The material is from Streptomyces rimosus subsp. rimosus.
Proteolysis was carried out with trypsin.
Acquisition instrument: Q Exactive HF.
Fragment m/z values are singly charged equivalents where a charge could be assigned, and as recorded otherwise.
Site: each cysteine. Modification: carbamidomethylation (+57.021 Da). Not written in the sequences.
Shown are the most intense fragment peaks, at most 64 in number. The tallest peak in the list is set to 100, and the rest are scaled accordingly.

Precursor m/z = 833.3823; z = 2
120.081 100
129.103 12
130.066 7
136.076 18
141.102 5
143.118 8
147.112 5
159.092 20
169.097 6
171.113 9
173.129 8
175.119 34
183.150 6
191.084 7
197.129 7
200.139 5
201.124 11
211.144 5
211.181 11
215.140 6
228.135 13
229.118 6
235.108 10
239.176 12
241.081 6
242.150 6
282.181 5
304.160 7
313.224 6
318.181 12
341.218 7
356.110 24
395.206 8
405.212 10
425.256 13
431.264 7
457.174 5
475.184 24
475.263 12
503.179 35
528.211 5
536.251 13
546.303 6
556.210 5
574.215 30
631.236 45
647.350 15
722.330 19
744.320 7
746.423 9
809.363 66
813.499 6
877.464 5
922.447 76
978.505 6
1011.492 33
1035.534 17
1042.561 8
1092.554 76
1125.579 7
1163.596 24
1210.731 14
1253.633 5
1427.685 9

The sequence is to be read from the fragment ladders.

Given a precursor m/z of 833.3823 and a charge of 2+, the neutral mass equals 1664.750 Da.

y ladder, read from the C-terminal end, beginning with water plus a proton (19.018):
y1 175.119: +156.101 = R
y2 304.160: +129.041 = E
y3 405.212: +101.052 = T
y4 536.251: +131.039 = M
y5 722.330: +186.079 = W
y6 809.363: +87.033 = S
y7 922.447: +113.084 = L/I
y8 1035.534: +113.087 = L/I
y9 1092.554: +57.020 = G
y10 1163.596: +71.042 = A
Intact peptide (MH+) less the final y ion: 502.16 = residues not identified by this step

Start at 1.007 (a proton) and follow the b series from the N-terminus:
b? 241.081: +240.074 = residues not identified by this step
b? 356.110: +115.029 = D
b? 503.179: +147.069 = F
b? 574.215: +71.036 = A
b? 631.236: +57.021 = G
b? 744.320: +113.084 = L/I

That gives {240.074}DFAGLLSWMTER; these steps do not settle the rest. L = Leu or Ile.

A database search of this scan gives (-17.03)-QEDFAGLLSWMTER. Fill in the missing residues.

240.074 = (-17.03)-QE (calculated 240.075)
The whole peptide comes to 1664.750 Da, against 1664.750 measured.

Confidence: 99%
Fragment matches: y1 (175.119), y2 (304.160), y3 (405.212), y4 (536.251), y5 (722.330), y6 (809.363), y7 (922.447), y8 (1035.534), y9 (1092.554), y10 (1163.596), b2 (241.081), b3 (356.110), b4 (503.179), b5 (574.215), b6 (631.236), b7 (744.320), b5-H2O (556.210), a4 (475.184), internal GL-CO (143.118), internal GL (171.113), internal LS-CO (173.129), internal LS (201.124), internal AGL (242.150), F immonium (120.081), W immonium (159.092)